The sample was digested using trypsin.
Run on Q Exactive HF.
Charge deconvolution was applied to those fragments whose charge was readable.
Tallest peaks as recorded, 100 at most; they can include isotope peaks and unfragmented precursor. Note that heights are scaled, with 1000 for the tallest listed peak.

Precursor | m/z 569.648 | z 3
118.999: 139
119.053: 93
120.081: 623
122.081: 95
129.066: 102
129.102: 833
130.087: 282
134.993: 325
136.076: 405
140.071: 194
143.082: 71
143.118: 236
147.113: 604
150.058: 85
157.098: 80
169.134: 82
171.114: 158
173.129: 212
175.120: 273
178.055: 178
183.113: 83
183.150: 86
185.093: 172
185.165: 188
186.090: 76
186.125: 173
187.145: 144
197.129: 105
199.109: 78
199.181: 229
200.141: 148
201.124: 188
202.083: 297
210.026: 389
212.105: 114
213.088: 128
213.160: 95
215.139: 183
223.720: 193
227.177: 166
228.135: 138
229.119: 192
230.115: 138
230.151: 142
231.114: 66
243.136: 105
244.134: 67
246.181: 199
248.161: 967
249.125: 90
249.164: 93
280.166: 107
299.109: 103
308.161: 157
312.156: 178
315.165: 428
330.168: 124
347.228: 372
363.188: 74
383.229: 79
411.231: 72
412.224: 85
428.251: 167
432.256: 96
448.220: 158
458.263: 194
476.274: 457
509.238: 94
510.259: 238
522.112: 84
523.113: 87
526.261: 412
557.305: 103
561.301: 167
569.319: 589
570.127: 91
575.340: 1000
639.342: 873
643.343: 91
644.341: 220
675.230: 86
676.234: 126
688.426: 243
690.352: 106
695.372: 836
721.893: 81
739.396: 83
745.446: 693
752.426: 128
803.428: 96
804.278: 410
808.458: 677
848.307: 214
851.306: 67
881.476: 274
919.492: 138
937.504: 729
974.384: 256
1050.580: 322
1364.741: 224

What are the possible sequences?
1. QTISNLLEIGKFDTK	99%

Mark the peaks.
y1 147.113, y2 248.161, y3 363.188, y4 510.259, y6 695.372, y7 808.458, y8 937.504, y9 1050.580, y12 1364.741, b2 230.115, y1-H2O 129.102, y1-NH3 130.087, y2-H2O 230.151, y8-H2O 919.492, b2-H2O 212.105, b2-NH3 213.088, b4-H2O 412.224, b5-H2O 526.261, b6-H2O 639.342, b7-H2O 752.426, b8-H2O 881.476, int(ISN) 315.165, int(ISNL) 428.251, int(GKFD) 448.220, immonium F 120.081, y2 13C 249.164

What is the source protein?
Palmitoyltransferase AKR1 (AKR1, P39010, Saccharomyces cerevisiae), residues 455 to 469.